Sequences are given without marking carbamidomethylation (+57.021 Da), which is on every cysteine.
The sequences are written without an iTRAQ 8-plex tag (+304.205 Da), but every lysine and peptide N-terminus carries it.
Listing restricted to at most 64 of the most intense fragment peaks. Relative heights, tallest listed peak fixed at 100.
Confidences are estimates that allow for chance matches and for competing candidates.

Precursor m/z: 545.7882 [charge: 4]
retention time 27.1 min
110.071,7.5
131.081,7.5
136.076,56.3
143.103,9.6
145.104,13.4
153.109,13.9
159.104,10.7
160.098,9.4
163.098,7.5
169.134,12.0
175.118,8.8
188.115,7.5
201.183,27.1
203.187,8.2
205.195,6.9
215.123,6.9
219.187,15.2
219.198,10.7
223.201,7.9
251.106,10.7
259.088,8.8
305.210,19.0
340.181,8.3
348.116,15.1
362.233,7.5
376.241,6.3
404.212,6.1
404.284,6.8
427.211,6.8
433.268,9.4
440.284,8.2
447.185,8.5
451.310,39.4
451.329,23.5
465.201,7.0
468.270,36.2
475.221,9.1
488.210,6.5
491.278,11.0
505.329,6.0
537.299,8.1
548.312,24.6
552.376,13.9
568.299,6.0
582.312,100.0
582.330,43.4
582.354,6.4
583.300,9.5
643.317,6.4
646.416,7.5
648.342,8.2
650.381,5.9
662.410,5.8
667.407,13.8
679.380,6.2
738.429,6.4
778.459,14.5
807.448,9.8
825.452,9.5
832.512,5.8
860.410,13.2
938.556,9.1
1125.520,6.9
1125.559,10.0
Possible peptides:
- YNPVYDSVISADTK, probability 99%
PTMs: only the fixed ones
Error: -17.6 ppm
Matched intensity: 44%
Residues whose order the peaks leave open: Y5-V8
Marked peaks:
mz,ion
451.310,y1
552.376,y2
667.407,y3
738.429,y4
825.452,y5
938.556,y6
468.270,b1
582.312,b2
679.380,b3
778.459,b4
650.381,y3-NH3
807.448,y5-H2O
1125.559,b7-H2O
440.284,a1
465.201,int VYDS
475.221,int PVYD
136.076,imm Y
305.210,tag ion

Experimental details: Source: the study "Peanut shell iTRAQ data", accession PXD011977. The sample under study is from Arachis hypogaea. Conditions of this sample: run type: fraction series; material: shell; extract: high-pH reversed-phase peptide fraction; itraq channels: mixed treatment conditions. Digestion protease: trypsin. What were the spectra measured on? TripleTOF 5600.